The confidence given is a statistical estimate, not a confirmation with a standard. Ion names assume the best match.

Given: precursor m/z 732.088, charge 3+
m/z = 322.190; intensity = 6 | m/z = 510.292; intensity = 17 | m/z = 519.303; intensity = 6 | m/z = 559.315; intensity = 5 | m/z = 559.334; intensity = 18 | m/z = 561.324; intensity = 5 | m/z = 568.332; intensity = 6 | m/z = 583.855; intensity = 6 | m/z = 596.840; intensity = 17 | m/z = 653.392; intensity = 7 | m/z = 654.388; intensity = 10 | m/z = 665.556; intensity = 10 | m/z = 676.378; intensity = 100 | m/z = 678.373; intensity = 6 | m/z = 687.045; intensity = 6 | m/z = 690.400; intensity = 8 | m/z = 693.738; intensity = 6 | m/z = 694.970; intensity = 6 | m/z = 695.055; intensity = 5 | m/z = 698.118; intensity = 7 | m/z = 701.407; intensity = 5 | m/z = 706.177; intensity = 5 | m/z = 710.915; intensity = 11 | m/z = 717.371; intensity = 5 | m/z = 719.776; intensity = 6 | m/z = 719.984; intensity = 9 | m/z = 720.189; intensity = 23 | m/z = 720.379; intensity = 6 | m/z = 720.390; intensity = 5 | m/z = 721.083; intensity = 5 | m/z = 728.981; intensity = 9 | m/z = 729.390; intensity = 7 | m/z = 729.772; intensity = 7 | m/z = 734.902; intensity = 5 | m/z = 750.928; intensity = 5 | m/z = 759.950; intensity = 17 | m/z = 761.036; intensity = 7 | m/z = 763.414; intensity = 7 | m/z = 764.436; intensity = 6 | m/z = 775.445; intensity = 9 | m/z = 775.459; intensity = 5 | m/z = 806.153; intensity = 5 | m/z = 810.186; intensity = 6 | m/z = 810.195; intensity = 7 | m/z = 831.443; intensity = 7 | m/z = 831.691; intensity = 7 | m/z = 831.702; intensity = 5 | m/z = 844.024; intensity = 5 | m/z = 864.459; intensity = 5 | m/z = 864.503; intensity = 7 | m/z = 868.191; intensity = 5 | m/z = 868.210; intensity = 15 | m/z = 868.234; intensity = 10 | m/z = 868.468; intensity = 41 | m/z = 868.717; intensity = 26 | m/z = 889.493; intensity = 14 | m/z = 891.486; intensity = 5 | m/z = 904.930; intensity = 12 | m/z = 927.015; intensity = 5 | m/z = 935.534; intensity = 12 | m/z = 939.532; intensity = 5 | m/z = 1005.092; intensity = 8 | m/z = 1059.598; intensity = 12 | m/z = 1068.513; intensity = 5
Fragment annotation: 322.19 (y2 +RF); 676.38 (y6); 775.45 (y7 +V); 889.49 (y8 +N); 1059.60 (y10 +GL); 1005.09 (y20++); 864.50 (b9); 935.53 (b10 +A); 568.33 (b12++ +TV); 596.84 (b13++ +G); 653.39 (b14++ +L); 759.95 (b16++ +NV); 561.32 (y5-H2O); 510.29 (b11-NH3++); 559.33 (b12-H2O++); 701.41 (b15-H2O++); 750.93 (b16-H2O++)
Peptide: GQAAARPLVATVGLNVPASVRF (prob. 90%)
Elemental formula: C98H164N30O27
Calculated mass: 2193.2382 Da
Bond coverage: 9 of 21
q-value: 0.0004
Source protein: Cytochrome b-c1 complex subunit Rieske, mitochondrial (Uqcrfs1, Q9CR68)

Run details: The sample comes from Mus musculus. Sample conditions: material: liver; extract: endogenous peptide extract. Enzyme field: none; sample not digested. These spectra were measured on timsTOF HT.